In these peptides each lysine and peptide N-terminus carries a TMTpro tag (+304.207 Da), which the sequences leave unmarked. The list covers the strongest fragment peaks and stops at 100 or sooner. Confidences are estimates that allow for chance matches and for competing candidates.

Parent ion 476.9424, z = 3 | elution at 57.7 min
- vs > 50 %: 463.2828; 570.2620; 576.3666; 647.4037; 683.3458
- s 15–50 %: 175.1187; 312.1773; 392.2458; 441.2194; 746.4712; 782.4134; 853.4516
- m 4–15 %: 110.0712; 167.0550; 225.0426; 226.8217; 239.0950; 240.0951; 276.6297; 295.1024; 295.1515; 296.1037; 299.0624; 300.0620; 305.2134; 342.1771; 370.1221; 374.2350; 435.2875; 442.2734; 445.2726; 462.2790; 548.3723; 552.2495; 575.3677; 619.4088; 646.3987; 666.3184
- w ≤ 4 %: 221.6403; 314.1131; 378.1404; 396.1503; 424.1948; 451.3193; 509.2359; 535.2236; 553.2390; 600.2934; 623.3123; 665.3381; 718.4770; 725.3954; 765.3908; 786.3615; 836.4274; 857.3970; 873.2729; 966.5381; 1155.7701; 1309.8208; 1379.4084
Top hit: SAIAVLEEHR (confidence 99%)
Mods: only the fixed ones | Formula: C56[13C]7H106N16[15N]2O19 | Theoretical neutral mass: 1427.8057 Da | Share of listed intensity explained: 83% | Bond coverage: 9 of 9 | Organism: Bdellovibrio bacteriovorus | Order taken from the database: none
Marked peaks:
b4	647.4037
b2	463.2828
b3	576.3666
y5	683.3458
y4	570.2620
y2	312.1773
y6	782.4134
y7	853.4516
b1	392.2458
y3	441.2194
y1	175.1187
b5	746.4712
a3	548.3723
y5²⁺	342.1771
a2	435.2875
Imm-H	110.0712
y2-NH3	295.1515
a4	619.4088
y4-H2O	552.2495
y5-NH3	666.3184
tag ion	305.2134
b2-H2O	445.2726
y4-H2O²⁺	276.6297
y4-NH3	553.2390
y5-H2O	665.3381
internal EEH-H2O	378.1404
y3-NH3	424.1948
a5	718.4770
internal EEH	396.1503
y6-NH3	765.3908
internal LEEH	509.2359
y8	966.5381
y7-NH3	836.4274

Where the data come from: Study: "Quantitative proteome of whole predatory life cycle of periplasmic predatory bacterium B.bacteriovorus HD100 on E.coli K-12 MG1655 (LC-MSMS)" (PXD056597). Species sampled: Bdellovibrio bacteriovorus HD100. Sample conditions: strain: HD100 and K-12 MG1655; material: cell pellet; genotype: wild type; medium: Ca/HEPES buffer. Proteins were proteolysed with trypsin. Acquisition was done on Orbitrap Fusion Lumos.